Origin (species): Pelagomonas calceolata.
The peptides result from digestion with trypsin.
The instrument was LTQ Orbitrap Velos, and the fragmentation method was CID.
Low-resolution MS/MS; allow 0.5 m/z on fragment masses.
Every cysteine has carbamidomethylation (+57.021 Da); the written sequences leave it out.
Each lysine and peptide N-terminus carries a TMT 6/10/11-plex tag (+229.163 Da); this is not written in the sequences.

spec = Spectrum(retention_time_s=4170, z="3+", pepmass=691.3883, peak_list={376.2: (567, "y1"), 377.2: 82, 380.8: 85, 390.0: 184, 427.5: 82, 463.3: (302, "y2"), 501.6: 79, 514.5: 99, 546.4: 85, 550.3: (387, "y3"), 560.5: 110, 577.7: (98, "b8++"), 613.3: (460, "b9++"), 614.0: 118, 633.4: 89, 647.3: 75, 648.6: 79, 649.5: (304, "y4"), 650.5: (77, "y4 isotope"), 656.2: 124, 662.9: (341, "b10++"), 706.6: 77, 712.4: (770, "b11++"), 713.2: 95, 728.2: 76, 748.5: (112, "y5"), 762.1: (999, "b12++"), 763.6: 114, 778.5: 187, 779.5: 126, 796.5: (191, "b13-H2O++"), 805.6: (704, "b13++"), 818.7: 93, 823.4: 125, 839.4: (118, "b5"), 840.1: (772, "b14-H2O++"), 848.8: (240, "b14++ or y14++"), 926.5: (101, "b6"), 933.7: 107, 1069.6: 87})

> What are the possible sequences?
FAYDLSPMAVVVSSK (confidence 99%)

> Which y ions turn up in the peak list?
y1, y2, y3, y4 and y5.